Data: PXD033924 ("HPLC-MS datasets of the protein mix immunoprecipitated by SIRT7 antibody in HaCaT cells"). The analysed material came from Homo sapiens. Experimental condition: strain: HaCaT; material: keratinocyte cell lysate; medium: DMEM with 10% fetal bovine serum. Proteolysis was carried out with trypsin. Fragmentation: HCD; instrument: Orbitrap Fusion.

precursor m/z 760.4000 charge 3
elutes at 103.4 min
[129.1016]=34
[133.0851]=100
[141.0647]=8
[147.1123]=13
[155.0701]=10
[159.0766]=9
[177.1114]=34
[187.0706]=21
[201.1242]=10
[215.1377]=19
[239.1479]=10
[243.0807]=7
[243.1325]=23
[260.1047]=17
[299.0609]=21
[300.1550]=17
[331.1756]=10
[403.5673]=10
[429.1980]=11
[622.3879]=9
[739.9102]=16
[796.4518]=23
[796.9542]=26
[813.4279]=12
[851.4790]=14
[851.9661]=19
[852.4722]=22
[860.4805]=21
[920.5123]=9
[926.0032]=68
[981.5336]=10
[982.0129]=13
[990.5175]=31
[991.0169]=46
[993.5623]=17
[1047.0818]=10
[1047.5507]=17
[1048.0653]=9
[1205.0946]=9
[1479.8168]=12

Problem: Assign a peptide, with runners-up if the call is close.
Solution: ADLEMQIEN[Deamidated]LKEELAYLKK (95%)

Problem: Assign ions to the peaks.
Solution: 147.1123 (y1) | 622.3879 (y5) | 993.5623 (y8) | 739.9102 (y12++) | 796.4518 (y13++) | 860.4805 (y14++) | 926.0032 (y15++) | 990.5175 (y16++) | 187.0706 (b2) | 300.1550 (b3) | 429.1980 (b4) | 129.1016 (y1-H2O) | 851.4790 (y14-H2O++) | 851.9661 (y14-NH3++) | 982.0129 (y16-NH3++) | 159.0766 (a2) | 215.1377 (int LE-CO) | 243.1325 (int LE) | 260.1047 (int MQ) | 796.9542 (y13++ 13C) | 852.4722 (y14-NH3++ 13C) | 991.0169 (y16++ 13C)